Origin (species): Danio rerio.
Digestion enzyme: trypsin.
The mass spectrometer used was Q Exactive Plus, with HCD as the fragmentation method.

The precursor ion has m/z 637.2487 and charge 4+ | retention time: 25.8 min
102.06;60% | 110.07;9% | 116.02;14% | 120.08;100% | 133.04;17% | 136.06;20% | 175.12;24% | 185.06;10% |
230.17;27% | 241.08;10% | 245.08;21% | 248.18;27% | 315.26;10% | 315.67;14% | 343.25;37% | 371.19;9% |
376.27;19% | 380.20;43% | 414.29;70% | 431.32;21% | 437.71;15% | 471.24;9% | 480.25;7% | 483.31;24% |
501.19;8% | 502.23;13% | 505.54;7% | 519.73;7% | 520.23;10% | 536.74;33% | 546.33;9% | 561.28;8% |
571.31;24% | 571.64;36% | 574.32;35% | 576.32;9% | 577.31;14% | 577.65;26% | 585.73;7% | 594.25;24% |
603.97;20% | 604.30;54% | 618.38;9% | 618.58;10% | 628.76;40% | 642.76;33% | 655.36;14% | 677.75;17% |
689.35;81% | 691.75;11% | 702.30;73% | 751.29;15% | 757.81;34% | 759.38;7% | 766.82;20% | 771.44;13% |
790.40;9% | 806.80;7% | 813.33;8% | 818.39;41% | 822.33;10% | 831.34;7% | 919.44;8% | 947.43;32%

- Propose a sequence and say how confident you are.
  1) (tmt)-IAC(cam)DEEFS(ph)DS(ph)EDEGQGGRR (confidence 0.99)

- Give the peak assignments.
  175.12 = y1 +R; 315.67 = y6^2+; 759.38 = y7 +E; 380.20 = y7^2+; 437.71 = y8^2+ +D; 502.23 = y9^2+ +E; 585.73 = y10^2+ +S(ph); 343.25 = b1 +(tmt)-I; 414.29 = b2 +A; 574.32 = b3 +C(cam); 689.35 = b4 +D; 818.39 = b5 +E; 947.43 = b6 +E; 371.19 = y7-H2O^2+; 536.74 = y10-H3PO4^2+; 594.25 = y11-H3PO4^2+; 677.75 = y12-H3PO4^2+; 751.29 = y13-H3PO4^2+; 315.26 = a1; 546.33 = a3; 790.40 = a5; 919.44 = a6; 245.08 = internal-DE; 102.06 = imm. E; 120.08 = imm. F; 133.04 = imm. C(cam); 230.17 = tag ion